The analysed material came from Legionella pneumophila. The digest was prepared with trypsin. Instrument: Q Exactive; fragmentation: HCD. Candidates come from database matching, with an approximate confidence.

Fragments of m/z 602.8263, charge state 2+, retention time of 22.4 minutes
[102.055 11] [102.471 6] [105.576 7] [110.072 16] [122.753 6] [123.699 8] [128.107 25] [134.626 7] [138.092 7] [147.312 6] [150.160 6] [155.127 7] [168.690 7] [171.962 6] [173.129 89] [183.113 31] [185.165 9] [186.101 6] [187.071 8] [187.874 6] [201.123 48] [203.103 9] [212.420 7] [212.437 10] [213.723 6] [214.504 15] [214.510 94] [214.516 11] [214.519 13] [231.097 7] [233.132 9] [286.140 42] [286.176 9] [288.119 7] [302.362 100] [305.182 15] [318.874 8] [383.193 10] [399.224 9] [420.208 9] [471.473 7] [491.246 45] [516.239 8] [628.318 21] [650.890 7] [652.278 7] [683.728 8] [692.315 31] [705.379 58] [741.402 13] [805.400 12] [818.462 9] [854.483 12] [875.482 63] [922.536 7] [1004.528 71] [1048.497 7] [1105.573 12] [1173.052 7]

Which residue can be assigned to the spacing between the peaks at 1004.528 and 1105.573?
Peak-to-peak difference 101.045; matches threonine (T), residue mass 101.048.

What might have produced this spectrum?
VTEGLTLADSAK, 0.99

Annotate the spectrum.
102.06,imm E
173.13,a2
183.11,b2-H2O
187.07,internal EG
201.12,b2
203.10,internal TE-CO
231.10,internal TE
286.18,internal TLA
288.12,internal TEG
305.18,y3
420.21,y4
491.25,y5
705.38,y7
818.46,y8
875.48,y9
1004.53,y10
1105.57,y11

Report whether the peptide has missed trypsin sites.
There are none.

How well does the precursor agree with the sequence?
The calculated m/z is 602.8246, so the error is +2.8 ppm.

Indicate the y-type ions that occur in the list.
y3, y4, y5, y7, y8, y9, y10 and y11.

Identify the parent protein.
Prepilin-type N-terminal cleavage/methylation domain-containing protein (C3928_09655, A0A2S6EYS0), residues 42 to 53; it is shared, with other genes numbering 2.